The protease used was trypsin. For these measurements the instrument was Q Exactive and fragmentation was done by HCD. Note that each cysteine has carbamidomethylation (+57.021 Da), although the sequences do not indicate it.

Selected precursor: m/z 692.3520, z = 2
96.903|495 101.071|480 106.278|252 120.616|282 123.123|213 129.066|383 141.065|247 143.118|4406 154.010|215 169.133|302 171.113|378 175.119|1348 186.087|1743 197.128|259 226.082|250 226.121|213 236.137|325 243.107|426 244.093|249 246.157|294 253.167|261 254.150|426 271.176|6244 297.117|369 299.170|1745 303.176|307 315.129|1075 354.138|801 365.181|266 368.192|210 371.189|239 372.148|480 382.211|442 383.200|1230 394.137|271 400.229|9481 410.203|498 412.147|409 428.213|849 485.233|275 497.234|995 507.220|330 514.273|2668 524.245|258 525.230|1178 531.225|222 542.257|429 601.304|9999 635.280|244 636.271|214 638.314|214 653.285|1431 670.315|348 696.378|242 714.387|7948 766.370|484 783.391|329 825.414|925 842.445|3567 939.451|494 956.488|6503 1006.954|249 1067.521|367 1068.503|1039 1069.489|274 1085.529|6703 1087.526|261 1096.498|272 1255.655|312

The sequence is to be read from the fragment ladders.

The precursor ion (m/z 692.3520, charge 2+) has a neutral mass of 1382.689 Da.

The y series is read from the C-terminus and starts from water plus a proton (19.018):
y1 175.119: +156.101 = R
y2 246.157: +71.038 = A
y3 303.176: +57.019 = G
y4 400.229: +97.053 = P
y5 514.273: +114.044 = N
y6 601.304: +87.031 = S
y7 714.387: +113.083 = L/I
y8 842.445: +128.058 = Q
y9 956.488: +114.043 = N
y10 1085.529: +129.041 = E
The gap from the last y ion to the whole peptide (MH+) is 298.17, which corresponds to an unread stretch

b ions read from the N-terminal end; the starting point is a proton (1.007):
b? 129.066: +128.059 = maybe Q, or A + G; order not shown
b? 186.087: +57.021 = G
b? 299.170: +113.083 = L/I
b? 428.213: +129.043 = E
b? 542.257: +114.044 = N
b? 670.315: +128.058 = Q
b? 783.391: +113.076 = L/I

These singly charged ions give only part of the sequence: <gap 128.059>GLENQLSNPGAR. Mass does not tell L from I, so L stands for either.

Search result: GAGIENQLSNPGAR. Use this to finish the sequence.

GA weighs 128.059, for the gap of 128.059.
Peptide mass: 1382.690 Da (calculated).

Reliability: very high, 99%
Fragment ions: 601.304: y6, 400.229: y4, 714.387: y7, 1085.529: y10, 956.488: y9, 271.176: a4, 143.118: int GI-28, 842.445: y8, 514.273: y5, 299.170: b4, 186.087: b3, 653.285: b7-17, 175.119: y1, 383.200: y4-17, 525.230: b6-17, 1068.503: y10-17, 825.414: y8-17, 428.213: b5, 354.138: int ENQ-18, 410.203: b5-18, 766.370: b8-17, 101.071: a2, 372.148: int ENQ, 542.257: b6, 243.107: int NQ, 129.066: b2, 171.113: int GI, 1067.521: y10-18, 670.315: b7, 783.391: b8, 303.176: y3, 246.157: y2, 485.233: int IENQ, 524.245: b6-18, 226.082: int EN-18, 244.093: int EN, 696.378: y7-18, 371.189: int AGIE